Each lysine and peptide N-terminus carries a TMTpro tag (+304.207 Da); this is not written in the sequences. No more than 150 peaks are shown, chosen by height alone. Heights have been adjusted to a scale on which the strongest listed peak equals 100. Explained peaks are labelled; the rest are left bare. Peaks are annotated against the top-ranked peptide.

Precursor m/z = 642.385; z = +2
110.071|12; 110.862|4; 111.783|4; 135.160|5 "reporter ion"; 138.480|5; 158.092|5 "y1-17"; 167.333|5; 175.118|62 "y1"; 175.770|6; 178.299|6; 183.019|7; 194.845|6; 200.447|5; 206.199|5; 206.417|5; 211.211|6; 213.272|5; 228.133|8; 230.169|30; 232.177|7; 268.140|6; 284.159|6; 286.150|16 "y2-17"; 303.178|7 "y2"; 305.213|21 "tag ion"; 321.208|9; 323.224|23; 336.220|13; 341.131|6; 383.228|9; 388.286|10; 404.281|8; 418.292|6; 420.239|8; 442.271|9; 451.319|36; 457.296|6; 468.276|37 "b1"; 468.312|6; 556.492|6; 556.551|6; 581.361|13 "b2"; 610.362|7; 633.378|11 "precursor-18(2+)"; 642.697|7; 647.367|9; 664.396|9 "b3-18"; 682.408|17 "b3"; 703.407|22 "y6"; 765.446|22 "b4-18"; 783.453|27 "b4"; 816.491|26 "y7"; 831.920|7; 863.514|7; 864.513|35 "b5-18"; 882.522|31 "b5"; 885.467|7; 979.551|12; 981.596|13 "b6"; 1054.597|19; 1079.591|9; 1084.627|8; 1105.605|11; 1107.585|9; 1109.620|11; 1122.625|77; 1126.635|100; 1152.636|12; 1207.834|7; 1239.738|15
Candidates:
* YITTVVQR	very strong
Chemical formula: C52[13C]7H99N13[15N]2O16 | Calculated monoisotopic mass: 1282.7570 Da | Matched intensity: 38% | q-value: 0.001 | Taxon: Mus musculus

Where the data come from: Biological source: Mus musculus. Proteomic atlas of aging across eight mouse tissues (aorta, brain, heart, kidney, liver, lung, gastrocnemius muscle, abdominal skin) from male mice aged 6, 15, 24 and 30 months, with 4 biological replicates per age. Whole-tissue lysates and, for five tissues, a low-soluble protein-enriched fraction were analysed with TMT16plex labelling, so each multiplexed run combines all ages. Sample details: strain: C57BL/6J; genotype: wild type; mixed in run: ages 6, 15, 24 and 30 months. The proteins underwent trypsin digestion. Data were collected on Orbitrap Fusion Lumos.